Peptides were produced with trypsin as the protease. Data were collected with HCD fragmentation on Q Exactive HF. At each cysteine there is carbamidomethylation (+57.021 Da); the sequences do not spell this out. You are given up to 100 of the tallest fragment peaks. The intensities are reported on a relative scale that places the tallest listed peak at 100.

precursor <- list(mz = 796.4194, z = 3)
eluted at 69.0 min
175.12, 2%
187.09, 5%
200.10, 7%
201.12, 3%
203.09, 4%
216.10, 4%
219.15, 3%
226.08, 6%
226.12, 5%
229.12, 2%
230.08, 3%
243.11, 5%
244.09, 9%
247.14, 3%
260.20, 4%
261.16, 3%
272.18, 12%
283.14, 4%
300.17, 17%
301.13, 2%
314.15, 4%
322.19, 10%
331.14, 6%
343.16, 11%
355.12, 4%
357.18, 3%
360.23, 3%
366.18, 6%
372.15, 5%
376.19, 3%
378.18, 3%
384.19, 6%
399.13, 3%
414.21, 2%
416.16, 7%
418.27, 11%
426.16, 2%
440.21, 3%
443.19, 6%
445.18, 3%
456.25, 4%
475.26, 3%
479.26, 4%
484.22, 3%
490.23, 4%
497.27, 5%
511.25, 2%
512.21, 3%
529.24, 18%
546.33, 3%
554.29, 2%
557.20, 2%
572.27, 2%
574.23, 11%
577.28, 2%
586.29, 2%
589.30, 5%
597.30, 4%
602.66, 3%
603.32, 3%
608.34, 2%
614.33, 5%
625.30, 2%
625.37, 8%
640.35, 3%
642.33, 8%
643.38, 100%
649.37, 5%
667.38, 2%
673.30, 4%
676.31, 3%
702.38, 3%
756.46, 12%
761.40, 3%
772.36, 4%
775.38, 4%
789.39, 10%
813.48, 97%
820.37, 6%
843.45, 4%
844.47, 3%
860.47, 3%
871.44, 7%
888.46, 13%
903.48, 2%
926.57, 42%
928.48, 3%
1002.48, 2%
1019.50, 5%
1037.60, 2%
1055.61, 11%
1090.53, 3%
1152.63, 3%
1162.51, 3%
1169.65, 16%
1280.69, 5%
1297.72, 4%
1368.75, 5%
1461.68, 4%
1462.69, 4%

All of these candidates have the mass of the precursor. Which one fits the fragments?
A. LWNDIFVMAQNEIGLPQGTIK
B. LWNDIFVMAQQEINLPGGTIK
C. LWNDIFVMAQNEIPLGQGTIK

A, i.e. LWNDIFVMAQNEIGLPQGTIK. Count of matched b and y ions: 21 for A, 14 for B and 19 for C.

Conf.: 0.98
Identified fragments:
* 643.38 = y_6
* 813.48 = y_8
* 926.57 = y_9
* 529.24 = b_4
* 300.17 = b_2
* 1169.65 = y_11
* 888.46 = b_7
* 272.18 = a_2
* 756.46 = y_7
* 1055.61 = y_10
* 343.16 = internal-NDI
* 418.27 = y_4
* 322.19 = y_6 2+
* 789.39 = b_6
* 244.09 = internal-NE
* 625.37 = y_6-H2O
* 642.33 = b_5
* 416.16 = internal-WND
* 200.10 = internal-AQ
* 871.44 = b_7-NH3
* 226.08 = internal-NE-H2O
* 384.19 = internal-PQGT
* 331.14 = internal-MAQ
* 443.19 = internal-AQNE
* 372.15 = internal-QNE
* 614.33 = a_5
* 1019.50 = b_8
* 226.12 = internal-PQ
* 243.11 = internal-QN
* 1368.75 = y_13
* 497.27 = internal-PQGTI
* 1280.69 = y_12-NH3
* 283.14 = internal-PQG
* 260.20 = y_2
* 490.23 = internal-NDIF
* 1297.72 = y_12
* 314.15 = internal-AQN
* 216.10 = internal-NE-CO
* 772.36 = b_6-NH3
* 203.09 = internal-MA
* 1462.69 = b_12 isotope
* 1461.68 = b_12
* 445.18 = internal-MAQN
* 247.14 = internal-FV
* 546.33 = y_5
* 761.40 = a_6
* 860.47 = a_7
* 378.18 = internal-FVM
* 230.08 = internal-ND
* 219.15 = internal-FV-CO
* 475.26 = internal-DIFV
* 1152.63 = y_11-NH3
* 201.12 = y_4-NH3 2+
* 640.35 = y_12-H2O 2+
* 261.16 = internal-IF
* 1090.53 = b_9
* 376.19 = internal-DIF
* 512.21 = b_4-NH3
* 360.23 = internal-IFV
* 357.18 = internal-NEI
* 1002.48 = b_8-NH3
* 414.21 = b_3
* 625.30 = b_5-NH3
* 1037.60 = y_10-H2O
* 301.13 = internal-WN
* 229.12 = internal-DI